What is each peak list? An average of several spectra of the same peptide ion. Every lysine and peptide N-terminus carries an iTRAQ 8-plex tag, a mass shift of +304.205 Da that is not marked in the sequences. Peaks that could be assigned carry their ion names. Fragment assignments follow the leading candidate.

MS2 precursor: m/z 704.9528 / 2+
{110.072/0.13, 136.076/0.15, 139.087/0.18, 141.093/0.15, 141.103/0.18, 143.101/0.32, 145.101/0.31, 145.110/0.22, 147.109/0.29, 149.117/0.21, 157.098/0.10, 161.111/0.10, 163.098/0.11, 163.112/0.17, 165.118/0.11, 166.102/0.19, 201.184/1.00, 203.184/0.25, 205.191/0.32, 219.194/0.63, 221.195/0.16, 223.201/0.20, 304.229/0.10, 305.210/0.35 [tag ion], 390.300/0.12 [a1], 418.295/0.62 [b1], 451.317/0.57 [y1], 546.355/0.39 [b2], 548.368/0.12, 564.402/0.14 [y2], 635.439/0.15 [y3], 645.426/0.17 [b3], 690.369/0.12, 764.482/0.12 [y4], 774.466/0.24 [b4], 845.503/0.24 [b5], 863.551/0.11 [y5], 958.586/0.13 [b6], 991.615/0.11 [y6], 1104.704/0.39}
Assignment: LQVEAIK
ID confidence: near certain, 99%
PTMs: only the fixed ones
Share of listed intensity explained: 36%

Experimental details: Sample origin: Escherichia coli. Fragment ions were generated by HCD.